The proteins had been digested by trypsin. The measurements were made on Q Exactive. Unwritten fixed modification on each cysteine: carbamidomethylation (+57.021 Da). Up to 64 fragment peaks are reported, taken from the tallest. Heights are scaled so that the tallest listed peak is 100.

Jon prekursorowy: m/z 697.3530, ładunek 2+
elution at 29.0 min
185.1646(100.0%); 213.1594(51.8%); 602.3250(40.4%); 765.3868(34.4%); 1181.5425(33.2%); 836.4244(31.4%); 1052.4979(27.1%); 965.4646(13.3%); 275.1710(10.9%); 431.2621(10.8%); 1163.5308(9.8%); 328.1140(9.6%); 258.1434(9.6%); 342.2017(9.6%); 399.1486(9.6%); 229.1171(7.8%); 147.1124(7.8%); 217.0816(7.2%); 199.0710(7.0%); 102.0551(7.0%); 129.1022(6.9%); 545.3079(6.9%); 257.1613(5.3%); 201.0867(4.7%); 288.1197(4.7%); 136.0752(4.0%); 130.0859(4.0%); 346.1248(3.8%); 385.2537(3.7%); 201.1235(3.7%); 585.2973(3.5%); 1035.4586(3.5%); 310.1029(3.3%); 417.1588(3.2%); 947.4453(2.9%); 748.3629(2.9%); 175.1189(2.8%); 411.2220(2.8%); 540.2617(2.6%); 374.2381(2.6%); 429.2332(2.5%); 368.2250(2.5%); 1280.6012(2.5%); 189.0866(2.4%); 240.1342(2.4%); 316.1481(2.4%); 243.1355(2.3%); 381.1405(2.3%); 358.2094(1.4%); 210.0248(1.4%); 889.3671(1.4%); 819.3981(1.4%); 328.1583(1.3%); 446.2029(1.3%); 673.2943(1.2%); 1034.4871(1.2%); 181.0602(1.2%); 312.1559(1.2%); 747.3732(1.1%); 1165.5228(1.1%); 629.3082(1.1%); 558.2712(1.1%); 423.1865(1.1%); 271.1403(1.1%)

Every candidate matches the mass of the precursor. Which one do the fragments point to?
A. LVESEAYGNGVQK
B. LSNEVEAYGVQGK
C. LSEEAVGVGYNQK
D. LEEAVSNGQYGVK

Result: A, LVESEAYGNGVQK.

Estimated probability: 0.99
Peak labels:
102.0551	immonium E
129.1022	y1-H2O+
130.0859	y1-NH3+
136.0752	immonium Y
147.1124	y1+
185.1646	a2+
189.0866	internal ES-CO
199.0710	internal ES-H2O
201.0867	internal EA
201.1235	internal VE-CO
213.1594	b2+
217.0816	internal ES
229.1171	internal VE
257.1613	y2-H2O+
258.1434	y2-NH3+
271.1403	internal NGV
275.1710	y2+
288.1197	internal SEA
316.1481	internal VES
328.1140	internal ESE-H2O
328.1583	internal GNGV
342.2017	b3+
346.1248	internal ESE
374.2381	y3+
411.2220	b4-H2O+
417.1588	internal ESEA
429.2332	b4+
431.2621	y4+
540.2617	b5-H2O+
545.3079	y5+
558.2712	b5+
585.2973	y6-NH3+
602.3250	y6+
629.3082	b6+
748.3629	y7-NH3+
765.3868	y7+
819.3981	y8-NH3+
836.4244	y8+
947.4453	y9-H2O+
965.4646	y9+
1034.4871	y10-H2O+
1052.4979	y10+
1163.5308	y11-H2O+
1181.5425	y11+
1280.6012	y12+